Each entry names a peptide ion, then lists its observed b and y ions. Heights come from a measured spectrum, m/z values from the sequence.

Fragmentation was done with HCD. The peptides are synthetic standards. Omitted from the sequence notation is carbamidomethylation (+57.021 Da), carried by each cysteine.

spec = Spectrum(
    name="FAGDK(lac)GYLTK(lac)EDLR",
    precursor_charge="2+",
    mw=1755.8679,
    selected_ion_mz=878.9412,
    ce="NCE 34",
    mz=[175.119,219.113,276.134,288.203,391.161,403.230,532.273,591.277,648.299,683.864,732.389,811.362,833.436,946.520,1109.584,1166.605,1366.721,1481.748,1538.770,1609.807],
    intensity=[0.23,0.21,0.08,0.66,0.11,0.11,0.11,0.04,0.02,0.04,0.23,0.03,0.61,0.65,0.36,1.00,0.22,0.06,0.18,0.03],
    ann=["y1","b2","b3","y2","b4","y3","y4","b5","b6","y10 2+","y5","b7","y6","y7","y8","y9","y10","y11","y12","y13"]
)

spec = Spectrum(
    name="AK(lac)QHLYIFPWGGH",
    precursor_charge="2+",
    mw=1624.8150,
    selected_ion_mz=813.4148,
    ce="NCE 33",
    mz=[156.077,213.098,270.120,272.160,400.219,456.199,537.278,553.252,650.362,700.320,813.404,813.425,926.509,976.468,1073.578,1089.552,1226.611,1413.731,1470.753],
    intensity=[0.76,0.35,0.54,0.29,0.10,0.21,0.36,1.00,0.42,0.38,0.72,0.72,0.35,0.13,0.28,0.12,0.07,0.04,0.07],
    ann=["y1","y2","y3","b2","b3","y4","b4","y5","b5","y6","y7","b6","b7","y8","b8","y9","y10","b11","b12"]
)

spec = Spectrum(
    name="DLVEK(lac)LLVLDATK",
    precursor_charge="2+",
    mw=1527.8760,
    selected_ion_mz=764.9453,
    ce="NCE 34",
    mz=[147.113,229.118,248.160,319.198,328.187,434.225,457.229,536.834,547.309,646.377,657.345,759.461,770.429,872.545,883.513,1072.661,1201.704],
    intensity=[0.15,1.00,0.14,0.18,0.26,0.31,0.09,0.03,0.46,0.40,0.13,0.54,0.08,0.58,0.06,0.26,0.31],
    ann=["y1","b2","y2","y3","b3","y4","b4","y9 2+","y5","y6","b5","y7","b6","y8","b7","y9","y10"]
)

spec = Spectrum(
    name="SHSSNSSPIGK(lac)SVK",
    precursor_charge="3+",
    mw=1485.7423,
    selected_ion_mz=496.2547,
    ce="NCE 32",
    mz=[147.113,225.098,246.181,257.106,300.622,312.130,333.213,392.665,399.162,400.747,444.263,513.205,533.329,588.317,590.351,600.237,687.269,703.435,800.488,974.552],
    intensity=[0.18,0.30,0.03,0.05,0.08,0.22,0.08,0.09,0.03,0.93,0.05,0.15,0.08,0.04,1.00,0.46,0.21,0.39,0.86,0.02],
    ann=["y1","b2","y2","b5 2+","b6 2+","b3","y3","b8 2+","b4","y7 2+","y8 2+","b5","y4","y11 2+","y5","b6","b7","y6","y7","y9"]
)

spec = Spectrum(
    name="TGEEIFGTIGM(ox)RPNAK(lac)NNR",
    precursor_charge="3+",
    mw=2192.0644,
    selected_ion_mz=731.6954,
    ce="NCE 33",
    mz=[159.076,175.119,288.119,289.162,403.205,417.162,521.281,530.246,594.799,623.309,674.358,679.852,730.375,758.886,832.420,885.454,888.962,953.484,1018.005,1046.516],
    intensity=[0.35,0.09,0.42,0.01,0.02,0.54,0.04,0.11,0.02,0.20,0.02,0.13,0.13,0.68,1.00,0.19,0.33,0.18,0.03,0.04],
    ann=["b2","y1","b3","y2","y3","b4","y8 2+","b5","y9 2+","y10 2+","y5","y11 2+","y12 2+","y13 2+","y14 2+","y7","y15 2+","y16 2+","y17 2+","y18 2+"]
)

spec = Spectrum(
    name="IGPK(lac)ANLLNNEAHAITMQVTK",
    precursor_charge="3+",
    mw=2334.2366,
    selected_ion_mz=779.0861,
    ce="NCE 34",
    mz=[147.113,171.113,248.160,268.166,347.229,383.727,468.282,475.287,514.781,539.319,550.300,606.328,653.362,671.843,707.376,728.864,758.399,766.446,785.406,820.460,841.948,865.465,891.497,898.970,934.488,1028.556,1034.546,1099.593,1111.583,1228.635,1342.678,1456.721,1569.805],
    intensity=[0.77,0.23,0.97,0.12,0.50,0.07,0.19,0.22,0.50,0.11,0.14,0.22,0.17,0.09,0.62,0.38,0.09,0.13,0.58,0.71,0.31,0.10,0.88,0.44,1.00,0.70,0.25,0.39,0.11,0.17,0.16,0.35,0.16],
    ann=["y1","b2","y2","b3","y3","b7 2+","b4","y4","y9 2+","b5","y10 2+","y5","b6","y12 2+","y6","y13 2+","b14 2+","b7","y14 2+","y7","y15 2+","b16 2+","y8","y16 2+","y17 2+","y9","y18 2+","y10","y20 2+","y11","y12","y13","y14"]
)